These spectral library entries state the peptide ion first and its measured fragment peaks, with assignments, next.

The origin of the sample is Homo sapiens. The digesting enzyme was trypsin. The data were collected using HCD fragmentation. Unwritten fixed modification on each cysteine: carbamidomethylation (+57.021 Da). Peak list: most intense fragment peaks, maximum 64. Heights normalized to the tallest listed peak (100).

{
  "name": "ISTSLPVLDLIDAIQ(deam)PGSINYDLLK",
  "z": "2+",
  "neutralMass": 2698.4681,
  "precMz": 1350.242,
  "masses": [169.1340,197.1292,201.1235,296.1950,310.2130,314.2097,325.1874,353.1828,371.1927,380.0783,389.2047,392.0518,425.2381,474.2954,488.3123,528.2693,538.3250,557.0400,612.5818,651.3958,674.5815,719.1730,724.3883,745.8830,747.3297,748.3185,765.4117,766.4224,814.4251,837.4737,951.5720,1102.5752,1119.6110,1122.5654,1230.6361,1248.6470,1361.7352,1432.7920,1433.7697,1547.8018,1660.8789,1773.9816,1888.9513,1985.4978,2198.1833,2199.2134,2563.6343],
  "heights": [4.9,9.9,9.6,5.1,9.7,5.5,5.0,6.0,21.9,4.1,9.9,4.9,40.7,6.2,7.0,6.0,26.4,6.9,5.9,20.5,6.3,5.9,6.8,5.6,6.1,6.0,20.5,24.7,6.5,8.4,7.1,7.1,100.0,5.7,25.4,33.5,17.6,10.0,9.2,37.8,19.4,7.6,15.5,7.2,16.4,31.7,7.3],
  "ion": ["int. PV-CO","int. PV","b2","","int. LPV","","","","b4-H2O","","b4","","int. PVLD","","y4","","int. PVLDL","","","","","","","","","","y6","","","","","y10-NH3","y10","","y11-H2O","y11","y12","y13","","y14","y15","y16","","","y20","",""]
}
Posterior probability: 99%